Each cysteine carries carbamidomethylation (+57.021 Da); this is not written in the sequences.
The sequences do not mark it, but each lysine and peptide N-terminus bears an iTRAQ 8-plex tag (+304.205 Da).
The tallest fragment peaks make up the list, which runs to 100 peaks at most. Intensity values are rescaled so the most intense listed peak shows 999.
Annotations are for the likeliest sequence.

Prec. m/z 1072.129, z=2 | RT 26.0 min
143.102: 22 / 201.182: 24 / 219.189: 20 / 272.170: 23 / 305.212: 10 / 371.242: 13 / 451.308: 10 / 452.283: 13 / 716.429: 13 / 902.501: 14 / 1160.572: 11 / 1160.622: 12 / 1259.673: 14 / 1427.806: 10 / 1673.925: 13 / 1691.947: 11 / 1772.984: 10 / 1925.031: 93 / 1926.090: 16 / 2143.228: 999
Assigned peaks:
272.170 → y2
305.212 → tag ion
371.242 → y3
452.283 → b1
716.429 → y6
902.501 → y8
1160.572 → y10
1259.673 → y11
1427.806 → b7
1673.925 → b9
1691.947 → y12
1772.984 → b10
2143.228 → prec
Hits: {"FKVEEGEVFVVPR": "90%"}
Chemical formula: C86[13C]14H159N23[15N]2O26; Intensity explained: 85%; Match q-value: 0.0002; Observed mass: 2142.243 Da

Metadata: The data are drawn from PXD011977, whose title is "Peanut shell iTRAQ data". Organism of origin: Arachis hypogaea. Sample conditions: run type: fraction series; material: shell; extract: high-pH reversed-phase peptide fraction; itraq channels: mixed treatment conditions. Digestion protease: trypsin. MS/MS acquired on TripleTOF 5600.